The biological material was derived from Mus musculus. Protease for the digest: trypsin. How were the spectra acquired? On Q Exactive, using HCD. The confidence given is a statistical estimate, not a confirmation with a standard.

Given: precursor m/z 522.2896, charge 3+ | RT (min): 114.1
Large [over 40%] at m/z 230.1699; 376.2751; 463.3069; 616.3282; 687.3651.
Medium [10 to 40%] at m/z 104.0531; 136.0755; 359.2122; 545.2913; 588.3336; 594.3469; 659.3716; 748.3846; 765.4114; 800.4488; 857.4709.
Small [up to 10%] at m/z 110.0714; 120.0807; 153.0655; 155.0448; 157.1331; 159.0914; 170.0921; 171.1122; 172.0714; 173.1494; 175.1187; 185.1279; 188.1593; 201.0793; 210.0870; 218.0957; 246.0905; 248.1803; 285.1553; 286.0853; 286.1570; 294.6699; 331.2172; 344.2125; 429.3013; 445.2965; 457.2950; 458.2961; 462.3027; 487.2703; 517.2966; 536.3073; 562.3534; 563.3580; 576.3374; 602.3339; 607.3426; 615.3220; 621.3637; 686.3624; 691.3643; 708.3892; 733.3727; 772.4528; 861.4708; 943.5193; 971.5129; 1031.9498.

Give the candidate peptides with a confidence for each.
(+229.16)-EWAALGNMSK(+229.16)
Probability: 99%
Alternatives: none found

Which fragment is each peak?
463.3069 y2, 687.3651 b4, 616.3282 b3, 376.2751 y1, 230.1699 cleaved tag, 545.2913 b2, 359.2122 b1, 104.0531 Imm-M, 594.3469 y3, 748.3846 y5-NH3, 857.4709 b6, 800.4488 b5, 765.4114 y5, 659.3716 a4, 588.3336 a3, 172.0714 int GN, 971.5129 b7, 517.2966 a2, 708.3892 y4, 331.2172 a1, 159.0914 Imm-W, 445.2965 y2-H2O, 218.0957 int NM-CO, 285.1553 int LGN, 157.1331 int AL-CO, 691.3643 y4-NH3, 171.1122 int LG, 772.4528 a5, 576.3374 y3-H2O, 943.5193 a7, 185.1279 int AL, 861.4708 y6-NH3, 246.0905 int NM

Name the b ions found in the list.
b1, b2, b3, b4, b5, b6 and b7.

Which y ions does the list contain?
y1, y2, y3, y4 and y5.